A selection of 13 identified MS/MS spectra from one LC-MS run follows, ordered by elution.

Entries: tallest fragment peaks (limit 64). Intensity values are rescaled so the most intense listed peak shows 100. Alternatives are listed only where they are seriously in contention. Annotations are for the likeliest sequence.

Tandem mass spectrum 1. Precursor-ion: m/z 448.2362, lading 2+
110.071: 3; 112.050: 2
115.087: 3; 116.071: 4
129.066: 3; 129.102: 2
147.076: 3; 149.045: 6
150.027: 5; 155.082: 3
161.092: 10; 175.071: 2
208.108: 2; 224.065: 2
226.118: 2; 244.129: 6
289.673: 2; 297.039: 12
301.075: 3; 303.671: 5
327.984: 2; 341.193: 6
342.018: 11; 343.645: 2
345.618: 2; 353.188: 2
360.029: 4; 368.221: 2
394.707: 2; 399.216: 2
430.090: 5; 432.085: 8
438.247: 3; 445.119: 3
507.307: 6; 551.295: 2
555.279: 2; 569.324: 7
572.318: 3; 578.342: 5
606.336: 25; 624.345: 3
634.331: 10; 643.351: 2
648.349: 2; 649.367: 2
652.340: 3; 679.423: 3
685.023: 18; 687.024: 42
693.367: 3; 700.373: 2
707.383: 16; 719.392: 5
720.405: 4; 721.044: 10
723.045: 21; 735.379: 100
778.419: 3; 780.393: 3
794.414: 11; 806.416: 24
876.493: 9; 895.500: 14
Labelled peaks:
mz,ion
161.09,y2
555.28,y6
341.19,b3
438.25,b4
606.34,b6
303.67,b6++
735.38,b7
806.42,b8
394.71,b8-H2O++
578.34,a6
707.38,a7
778.42,a8
Suggested sequence: SRPPAPEAA 0.95
Organism: Homo sapiens

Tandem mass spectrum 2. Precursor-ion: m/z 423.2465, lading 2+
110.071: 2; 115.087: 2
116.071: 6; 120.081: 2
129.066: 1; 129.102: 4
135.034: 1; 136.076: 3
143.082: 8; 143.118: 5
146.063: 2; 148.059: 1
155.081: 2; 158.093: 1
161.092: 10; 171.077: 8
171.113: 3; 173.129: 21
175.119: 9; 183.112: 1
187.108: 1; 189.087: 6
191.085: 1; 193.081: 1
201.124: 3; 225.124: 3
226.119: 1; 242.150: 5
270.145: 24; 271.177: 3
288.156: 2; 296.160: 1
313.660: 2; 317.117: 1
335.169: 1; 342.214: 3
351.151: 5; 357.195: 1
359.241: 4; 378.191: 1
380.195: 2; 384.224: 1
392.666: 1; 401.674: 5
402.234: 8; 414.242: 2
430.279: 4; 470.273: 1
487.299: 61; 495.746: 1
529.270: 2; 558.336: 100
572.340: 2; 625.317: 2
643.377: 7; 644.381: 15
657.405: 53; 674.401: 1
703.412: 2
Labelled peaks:
mz,ion
175.12,y1
359.24,y3
430.28,y4
487.30,y5
558.34,y6
657.41,y7
189.09,b2
288.16,b3
158.09,y1-NH3
271.18,y2-NH3
342.21,y3-NH3
470.27,y5-NH3
171.08,b2-H2O
270.15,b3-H2O
161.09,a2
414.24,precursor-H2O++
115.09,internal AA-CO
129.07,internal AG
143.08,internal AA
143.12,internal VA-CO
171.11,internal VA
173.13,internal TV-CO
183.11,internal TV-H2O
201.12,internal TV
Suggested sequence: STVAGAALR 0.99
Organism: Homo sapiens

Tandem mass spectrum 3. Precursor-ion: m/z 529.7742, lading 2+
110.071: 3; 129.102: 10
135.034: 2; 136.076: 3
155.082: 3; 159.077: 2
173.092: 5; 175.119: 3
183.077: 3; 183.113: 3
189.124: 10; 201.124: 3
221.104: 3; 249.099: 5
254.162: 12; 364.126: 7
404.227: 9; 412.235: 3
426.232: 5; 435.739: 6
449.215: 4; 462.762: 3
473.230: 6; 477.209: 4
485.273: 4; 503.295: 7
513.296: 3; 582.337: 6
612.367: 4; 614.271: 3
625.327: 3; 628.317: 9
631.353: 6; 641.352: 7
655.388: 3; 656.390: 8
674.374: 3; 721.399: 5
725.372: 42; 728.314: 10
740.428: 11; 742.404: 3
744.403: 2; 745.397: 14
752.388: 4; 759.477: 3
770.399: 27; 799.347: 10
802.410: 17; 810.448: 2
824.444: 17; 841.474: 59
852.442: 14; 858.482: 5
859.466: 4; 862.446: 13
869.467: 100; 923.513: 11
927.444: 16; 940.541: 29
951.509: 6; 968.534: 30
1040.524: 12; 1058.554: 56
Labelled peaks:
mz,ion
582.34,y5
810.45,y7
249.10,b2
364.13,b3
477.21,b4
614.27,b5
728.31,b6
799.35,b7
927.44,b8
221.10,a2
449.22,a4
110.07,imm(H)
Suggested sequence: [Gln->pyro-Glu]-QHDIHNAKL 0.90
Organism: Homo sapiens
Apparently also in the isolation window: EALNQVTQR (2+), giving y1 175.12, y3 404.23, y4 503.30, y5 631.35, y6 745.40, y7 858.48

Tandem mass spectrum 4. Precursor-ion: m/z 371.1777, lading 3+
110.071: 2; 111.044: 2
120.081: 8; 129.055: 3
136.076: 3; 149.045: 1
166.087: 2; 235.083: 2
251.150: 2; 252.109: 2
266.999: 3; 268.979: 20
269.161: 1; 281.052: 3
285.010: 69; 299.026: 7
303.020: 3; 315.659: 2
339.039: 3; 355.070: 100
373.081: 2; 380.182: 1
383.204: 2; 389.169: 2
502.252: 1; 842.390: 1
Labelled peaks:
mz,ion
269.16,y2
383.20,y3
251.15,b2
110.07,imm(H)
136.08,imm(Y)
Suggested sequence: IHEEGYNHL 0.90
Organism: Homo sapiens

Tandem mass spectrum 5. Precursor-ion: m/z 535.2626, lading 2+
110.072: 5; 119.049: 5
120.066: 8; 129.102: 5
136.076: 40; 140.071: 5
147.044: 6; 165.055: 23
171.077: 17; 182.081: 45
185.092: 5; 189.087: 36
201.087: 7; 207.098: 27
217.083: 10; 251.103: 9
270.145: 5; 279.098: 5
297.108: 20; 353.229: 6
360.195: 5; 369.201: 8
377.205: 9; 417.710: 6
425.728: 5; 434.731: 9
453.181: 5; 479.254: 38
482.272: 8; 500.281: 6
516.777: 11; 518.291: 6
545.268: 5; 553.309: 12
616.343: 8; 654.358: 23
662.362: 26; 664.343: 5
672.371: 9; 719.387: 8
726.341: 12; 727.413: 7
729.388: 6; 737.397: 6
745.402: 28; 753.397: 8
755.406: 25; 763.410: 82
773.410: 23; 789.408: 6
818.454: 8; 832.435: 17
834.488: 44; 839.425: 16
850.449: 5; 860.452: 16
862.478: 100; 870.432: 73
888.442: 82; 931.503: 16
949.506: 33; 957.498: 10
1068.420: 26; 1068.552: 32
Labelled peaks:
mz,ion
182.08,y1
297.11,y2
726.34,y6
839.43,y7
500.28,b4
672.37,b6
773.41,b7
888.44,b8
279.10,y2-H2O
482.27,b4-H2O
553.31,b5-H2O
654.36,b6-H2O
755.41,b7-H2O
870.43,b8-H2O
860.45,a8
136.08,imm(Y)
Suggested sequence: ETIRATTDY 0.99
Organism: Homo sapiens

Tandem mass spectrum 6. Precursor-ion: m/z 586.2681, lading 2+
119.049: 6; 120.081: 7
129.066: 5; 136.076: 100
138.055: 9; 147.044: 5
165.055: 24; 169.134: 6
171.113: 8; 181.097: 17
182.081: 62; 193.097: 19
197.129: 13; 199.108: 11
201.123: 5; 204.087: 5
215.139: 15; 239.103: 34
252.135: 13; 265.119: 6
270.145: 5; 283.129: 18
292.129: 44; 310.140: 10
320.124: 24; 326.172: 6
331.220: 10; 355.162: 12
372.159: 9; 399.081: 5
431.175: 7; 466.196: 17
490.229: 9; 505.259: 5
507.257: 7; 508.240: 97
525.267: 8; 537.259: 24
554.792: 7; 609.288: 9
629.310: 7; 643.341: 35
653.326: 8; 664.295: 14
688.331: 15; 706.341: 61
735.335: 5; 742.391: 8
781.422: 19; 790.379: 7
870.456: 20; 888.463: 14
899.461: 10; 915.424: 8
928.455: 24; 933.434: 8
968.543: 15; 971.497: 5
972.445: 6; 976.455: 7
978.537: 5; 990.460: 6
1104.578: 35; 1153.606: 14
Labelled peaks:
mz,ion
182.08,y1
239.10,y2
310.14,y3
508.24,y5
609.29,y6
706.34,y7
466.20,b4
664.30,b6
933.43,b9
990.46,b10
292.13,y3-H2O
490.23,y5-H2O
688.33,y7-H2O
320.12,b3-H2O
915.42,b9-H2O
972.45,b10-H2O
129.07,internal AG
171.11,internal PT-CO
181.10,internal PT-H2O
199.11,internal PT
252.14,internal PTA-H2O
270.15,internal PTA
525.27,internal PTPTAG
136.08,imm(Y)
Suggested sequence: SSYQPTPTAGY 0.99
Organism: Homo sapiens

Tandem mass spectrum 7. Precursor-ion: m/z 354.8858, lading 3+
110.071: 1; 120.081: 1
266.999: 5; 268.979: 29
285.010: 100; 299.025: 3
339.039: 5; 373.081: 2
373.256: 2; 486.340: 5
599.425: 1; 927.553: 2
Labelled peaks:
mz,ion
373.26,y3
486.34,y4
599.43,y5
927.55,b8-H2O
110.07,imm(H)
Suggested sequence: QPHTILRVV 0.90
Organism: Homo sapiens

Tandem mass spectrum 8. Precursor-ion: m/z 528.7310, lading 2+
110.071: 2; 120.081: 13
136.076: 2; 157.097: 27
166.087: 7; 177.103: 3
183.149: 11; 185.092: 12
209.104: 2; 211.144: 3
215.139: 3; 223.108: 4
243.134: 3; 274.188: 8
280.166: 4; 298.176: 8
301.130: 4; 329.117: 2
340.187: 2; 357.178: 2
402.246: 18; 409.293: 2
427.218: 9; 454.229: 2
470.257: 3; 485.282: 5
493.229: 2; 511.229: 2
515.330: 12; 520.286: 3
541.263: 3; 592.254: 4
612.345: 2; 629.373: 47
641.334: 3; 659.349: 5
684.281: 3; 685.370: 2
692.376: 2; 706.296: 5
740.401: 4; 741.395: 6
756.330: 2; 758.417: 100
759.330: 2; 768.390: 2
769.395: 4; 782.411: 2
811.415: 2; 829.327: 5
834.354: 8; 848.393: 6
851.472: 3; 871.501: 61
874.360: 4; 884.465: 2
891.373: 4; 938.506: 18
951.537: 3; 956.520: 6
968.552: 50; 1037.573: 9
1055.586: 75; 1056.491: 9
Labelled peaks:
mz,ion
166.09,y1
223.11,y2
756.33,y7
301.13,b2
592.25,b5
706.30,b6
834.35,b7
891.37,b8
110.07,imm(H)
120.08,imm(F)
136.08,imm(Y)
Suggested sequence: YHSGFNQGF 0.90
Organism: Homo sapiens
Apparently also in the isolation window: SPIENIQRV (2+), giving b2 185.09, y2 274.19, b3 298.18, y3 402.25, b4 427.22, y4 515.33, b5 541.26, y5 629.37, y6 758.42, y7 871.50, b8 938.51, y8 968.55

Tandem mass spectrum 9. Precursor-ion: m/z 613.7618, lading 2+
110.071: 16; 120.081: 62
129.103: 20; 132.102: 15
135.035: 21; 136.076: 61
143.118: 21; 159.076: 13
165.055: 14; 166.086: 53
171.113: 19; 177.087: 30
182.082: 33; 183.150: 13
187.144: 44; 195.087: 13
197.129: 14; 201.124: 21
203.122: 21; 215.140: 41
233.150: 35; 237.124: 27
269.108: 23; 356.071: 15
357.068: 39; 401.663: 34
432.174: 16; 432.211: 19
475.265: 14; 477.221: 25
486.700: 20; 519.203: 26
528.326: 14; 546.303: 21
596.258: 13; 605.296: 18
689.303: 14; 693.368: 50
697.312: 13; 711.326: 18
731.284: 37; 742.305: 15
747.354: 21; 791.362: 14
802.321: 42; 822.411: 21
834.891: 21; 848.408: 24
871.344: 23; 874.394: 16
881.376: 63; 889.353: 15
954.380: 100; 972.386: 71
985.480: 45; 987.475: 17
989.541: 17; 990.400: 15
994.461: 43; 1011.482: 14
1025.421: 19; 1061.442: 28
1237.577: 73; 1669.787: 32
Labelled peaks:
mz,ion
166.09,y1
237.12,y2
269.11,b2
432.17,b3
519.20,b4
731.28,b6
802.32,b7
401.66,b7++
889.35,b8
990.40,b9
1061.44,b10
871.34,b8-H2O
972.39,b9-H2O
486.70,b9-H2O++
110.07,imm(H)
120.08,imm(F)
136.08,imm(Y)
Suggested sequence: MHYSPDASTAF 0.99
Organism: Homo sapiens

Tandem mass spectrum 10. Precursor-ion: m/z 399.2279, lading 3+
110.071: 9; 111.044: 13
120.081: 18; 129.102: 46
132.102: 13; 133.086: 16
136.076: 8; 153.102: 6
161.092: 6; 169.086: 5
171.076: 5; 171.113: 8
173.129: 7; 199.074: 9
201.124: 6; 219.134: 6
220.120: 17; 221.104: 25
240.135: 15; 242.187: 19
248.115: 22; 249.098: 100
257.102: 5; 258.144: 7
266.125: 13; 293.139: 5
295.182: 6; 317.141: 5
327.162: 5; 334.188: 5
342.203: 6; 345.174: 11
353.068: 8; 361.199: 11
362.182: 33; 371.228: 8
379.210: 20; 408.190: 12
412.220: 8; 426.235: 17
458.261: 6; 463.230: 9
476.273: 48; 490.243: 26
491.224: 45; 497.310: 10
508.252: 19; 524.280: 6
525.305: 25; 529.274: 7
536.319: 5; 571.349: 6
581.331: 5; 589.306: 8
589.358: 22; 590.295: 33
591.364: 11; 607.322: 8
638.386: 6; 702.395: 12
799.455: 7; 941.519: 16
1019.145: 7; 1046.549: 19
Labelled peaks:
mz,ion
132.10,y1
219.13,y2
476.27,y4
589.36,y5
295.18,y5++
266.13,b2
379.21,b3
508.25,b4
607.32,b5
201.12,y2-H2O
458.26,y4-H2O
571.35,y5-H2O
799.46,y7-H2O
525.31,y9-H2O++
248.12,b2-H2O
249.10,b2-NH3
361.20,b3-H2O
362.18,b3-NH3
490.24,b4-H2O
491.22,b4-NH3
589.31,b5-H2O
590.30,b5-NH3
702.40,b6-H2O
524.28,b9-NH3++
240.14,internal KE-H2O
242.19,internal LK
258.14,internal KE
342.20,internal IEV
371.23,internal LKE
110.07,imm(H)
Suggested sequence: QHIEVLKESL 0.99

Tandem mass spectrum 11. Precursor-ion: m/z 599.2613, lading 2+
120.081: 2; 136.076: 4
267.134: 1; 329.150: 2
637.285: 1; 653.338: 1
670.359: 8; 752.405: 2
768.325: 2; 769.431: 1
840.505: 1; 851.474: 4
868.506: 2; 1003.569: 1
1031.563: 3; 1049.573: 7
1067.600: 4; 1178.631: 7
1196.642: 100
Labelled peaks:
mz,ion
267.13,y2
637.29,b5
768.33,b6
120.08,imm(F)
136.08,imm(Y)
Suggested sequence: HHSFQMYTF 0.90
Organism: Homo sapiens
Apparently also in the isolation window: ERIRDVVYF (2+), giving y2 329.15, b5 670.36, b6 769.43, b7 868.51, b8 1031.56, y8 1067.60

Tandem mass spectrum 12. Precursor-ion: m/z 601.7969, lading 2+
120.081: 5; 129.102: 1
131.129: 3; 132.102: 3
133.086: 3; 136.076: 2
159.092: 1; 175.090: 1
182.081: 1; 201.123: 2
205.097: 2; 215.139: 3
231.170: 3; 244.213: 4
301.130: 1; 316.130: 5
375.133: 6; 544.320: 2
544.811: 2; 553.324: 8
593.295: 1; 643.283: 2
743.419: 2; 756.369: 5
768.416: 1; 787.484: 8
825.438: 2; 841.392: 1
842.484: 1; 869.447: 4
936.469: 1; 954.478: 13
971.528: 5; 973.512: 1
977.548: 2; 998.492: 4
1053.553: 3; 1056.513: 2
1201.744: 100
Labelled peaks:
mz,ion
205.10,y1
301.13,b2
643.28,b5
756.37,b6
869.45,b7
998.49,b8
316.13,y2-H2O
136.08,imm(Y)
159.09,imm(W)
Suggested sequence: YHQDVLIEW 0.90
Organism: Homo sapiens

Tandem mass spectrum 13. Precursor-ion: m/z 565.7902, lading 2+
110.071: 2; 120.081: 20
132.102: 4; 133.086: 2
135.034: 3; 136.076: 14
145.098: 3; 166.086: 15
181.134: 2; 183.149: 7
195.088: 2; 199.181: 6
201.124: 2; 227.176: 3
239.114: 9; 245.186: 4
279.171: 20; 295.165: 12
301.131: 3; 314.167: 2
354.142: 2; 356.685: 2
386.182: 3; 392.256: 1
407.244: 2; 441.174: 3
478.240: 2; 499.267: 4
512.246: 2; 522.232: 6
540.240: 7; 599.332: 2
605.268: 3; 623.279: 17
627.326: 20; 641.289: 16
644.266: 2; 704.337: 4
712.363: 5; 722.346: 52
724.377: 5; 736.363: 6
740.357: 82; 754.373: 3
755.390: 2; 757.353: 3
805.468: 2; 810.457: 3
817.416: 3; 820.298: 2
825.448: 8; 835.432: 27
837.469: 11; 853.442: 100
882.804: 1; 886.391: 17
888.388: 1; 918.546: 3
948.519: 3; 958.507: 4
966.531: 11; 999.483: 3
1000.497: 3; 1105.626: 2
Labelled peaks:
mz,ion
132.10,y1
245.19,y2
301.13,b2
644.27,b5
757.35,b6
886.39,b7
999.48,b8
227.18,y2-H2O
110.07,imm(H)
136.08,imm(Y)
Suggested sequence: YHIDDLELL 0.90
Organism: Homo sapiens
Apparently also in the isolation window: THDSVTVLLF (2+), giving y1 166.09, b2 239.11, y2 279.17, b3 354.14, y3 392.26, b4 441.17, b5 540.24, b6 641.29, b7 740.36, b8 853.44, b9 966.53

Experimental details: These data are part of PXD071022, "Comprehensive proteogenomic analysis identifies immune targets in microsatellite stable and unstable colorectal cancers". Source species: Homo sapiens. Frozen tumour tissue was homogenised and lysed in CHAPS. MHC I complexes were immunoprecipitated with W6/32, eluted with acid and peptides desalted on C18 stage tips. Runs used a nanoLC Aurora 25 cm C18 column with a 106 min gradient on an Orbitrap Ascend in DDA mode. Recorded for this sample: material: primary tumor tissue (colon); clinical group: colorectal adenocarcinoma; extract: HLA class I peptides (W6/32 immunoprecipitation). Digestion enzyme: none used. The mass spectrometer was Orbitrap Ascend.